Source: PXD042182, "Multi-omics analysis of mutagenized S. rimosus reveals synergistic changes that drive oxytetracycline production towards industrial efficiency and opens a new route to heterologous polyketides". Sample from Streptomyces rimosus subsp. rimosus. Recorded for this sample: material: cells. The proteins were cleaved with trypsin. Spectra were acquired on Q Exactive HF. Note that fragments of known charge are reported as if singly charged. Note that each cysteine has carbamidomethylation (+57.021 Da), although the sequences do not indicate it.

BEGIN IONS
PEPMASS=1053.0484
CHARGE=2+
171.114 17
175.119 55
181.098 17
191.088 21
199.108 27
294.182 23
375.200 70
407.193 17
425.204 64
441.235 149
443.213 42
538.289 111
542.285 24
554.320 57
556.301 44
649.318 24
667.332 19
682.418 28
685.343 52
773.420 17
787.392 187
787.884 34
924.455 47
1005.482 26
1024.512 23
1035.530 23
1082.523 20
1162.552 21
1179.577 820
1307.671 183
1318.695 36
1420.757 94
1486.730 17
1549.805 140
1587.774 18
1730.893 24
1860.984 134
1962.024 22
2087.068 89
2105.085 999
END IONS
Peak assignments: 175.119 = y1 +R | 375.200 = y3 +AE | 787.392 = y7 | 924.455 = y8 +H | 1082.523 = y10 +SA | 1179.577 = y11 +P | 1307.671 = y12 +K | 1420.757 = y13 +L | 1549.805 = y14 +E | 1860.984 = y17 +PTI | 1962.024 = y18 +T | 443.213 = b4 | 556.301 = b5 +I | 685.343 = b6 +E | 1318.695 = b12 | 1730.893 = b16 | 1162.552 = y11-NH3 | 425.204 = b4-H2O | 538.289 = b5-H2O | 667.332 = b6-H2O | 2105.085 = parent | 171.114 = int(TP-CO) | 181.098 = int(TP-H2O) | 199.108 = int(TP) | 441.235 = int(PTIE) | 554.320 = int(PTIEL) | 682.418 = int(PTIELK)
Top candidate: [Acetyl]-TTPTIELKPSAHPLSDAER 99%
PTMs: acetylation on the N-terminus | Elemental formula: C91H149N25O32 | Cleavages seen: 12 of 18 | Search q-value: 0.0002